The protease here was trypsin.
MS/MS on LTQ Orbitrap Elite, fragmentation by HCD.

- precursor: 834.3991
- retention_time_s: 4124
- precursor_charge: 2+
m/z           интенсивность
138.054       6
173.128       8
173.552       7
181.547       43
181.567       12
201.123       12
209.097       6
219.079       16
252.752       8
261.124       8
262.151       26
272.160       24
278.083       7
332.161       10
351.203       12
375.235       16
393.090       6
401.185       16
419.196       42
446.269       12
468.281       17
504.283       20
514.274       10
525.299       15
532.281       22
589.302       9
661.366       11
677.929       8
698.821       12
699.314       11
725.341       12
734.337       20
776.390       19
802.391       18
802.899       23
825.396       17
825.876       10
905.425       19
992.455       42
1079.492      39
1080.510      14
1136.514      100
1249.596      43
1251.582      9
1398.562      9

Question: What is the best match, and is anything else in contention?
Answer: {"SLAM[+15.9949]LGSSEDNTALSR": "99%"}

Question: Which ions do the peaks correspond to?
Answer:
m/z 262.151: y2
m/z 375.235: y3
m/z 446.269: y4
m/z 661.366: y6
m/z 776.390: y7
m/z 905.425: y8
m/z 992.455: y9
m/z 1079.492: y10
m/z 1136.514: y11
m/z 1249.596: y12
m/z 698.821: y13^2
m/z 734.337: y14^2
m/z 201.123: b2
m/z 272.160: b3
m/z 419.196: b4
m/z 532.281: b5
m/z 589.302: b6
m/z 725.341: y14-18^2
m/z 401.185: b4-18
m/z 468.281: b5-64
m/z 514.274: b5-18
m/z 525.299: b6-64
m/z 173.128: a2
m/z 504.283: a5
m/z 825.396: precursor-18^2
m/z 825.876: precursor-17^2
m/z 219.079: internal AM[+15.9949]
m/z 261.124: internal M[+15.9949]L
m/z 332.161: internal LAM[+15.9949]

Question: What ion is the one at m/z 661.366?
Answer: m/z 661.366 represents y6, namely the last 6 residues (NTALSR), charge 1+.